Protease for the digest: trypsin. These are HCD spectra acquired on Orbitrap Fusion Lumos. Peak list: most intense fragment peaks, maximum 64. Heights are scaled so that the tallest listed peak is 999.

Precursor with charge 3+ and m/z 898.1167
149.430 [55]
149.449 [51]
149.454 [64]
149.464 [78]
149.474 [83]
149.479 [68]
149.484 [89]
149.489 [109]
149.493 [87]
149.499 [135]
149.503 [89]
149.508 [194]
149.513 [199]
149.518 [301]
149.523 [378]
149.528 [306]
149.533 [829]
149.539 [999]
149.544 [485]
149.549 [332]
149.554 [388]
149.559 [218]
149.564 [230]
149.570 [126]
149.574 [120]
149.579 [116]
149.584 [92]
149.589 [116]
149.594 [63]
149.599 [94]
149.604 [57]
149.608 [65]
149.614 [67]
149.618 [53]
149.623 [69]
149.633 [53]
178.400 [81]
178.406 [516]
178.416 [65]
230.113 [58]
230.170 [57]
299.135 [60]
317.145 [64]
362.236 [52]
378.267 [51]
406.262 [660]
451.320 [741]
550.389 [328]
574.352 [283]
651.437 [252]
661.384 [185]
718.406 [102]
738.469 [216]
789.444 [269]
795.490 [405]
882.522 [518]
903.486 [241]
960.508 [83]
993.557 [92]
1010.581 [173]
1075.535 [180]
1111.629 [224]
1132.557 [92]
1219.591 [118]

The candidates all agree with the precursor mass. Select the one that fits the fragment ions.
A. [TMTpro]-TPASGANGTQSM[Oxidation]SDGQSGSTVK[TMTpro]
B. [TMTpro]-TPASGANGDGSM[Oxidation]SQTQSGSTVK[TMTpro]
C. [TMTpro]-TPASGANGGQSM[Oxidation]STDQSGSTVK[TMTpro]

Option B. Matched fragment ions of the b and y series: 14 for A, 18 for B and 14 for C.

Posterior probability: 99%
Fragment ions: {"internal-QT": 230.113, "internal-SQT-H2O": 299.135, "internal-SQT": 317.145, "a1": 378.267, "b1": 406.262, "y1": 451.320, "y2": 550.389, "b3": 574.352, "y3": 651.437, "b4": 661.384, "b5": 718.406, "y4": 738.469, "b6": 789.444, "y5": 795.490, "y6": 882.522, "b7": 903.486, "b8": 960.508, "y7-NH3": 993.557, "y7": 1010.581, "b9": 1075.535, "y8": 1111.629, "b10": 1132.557, "b11": 1219.591}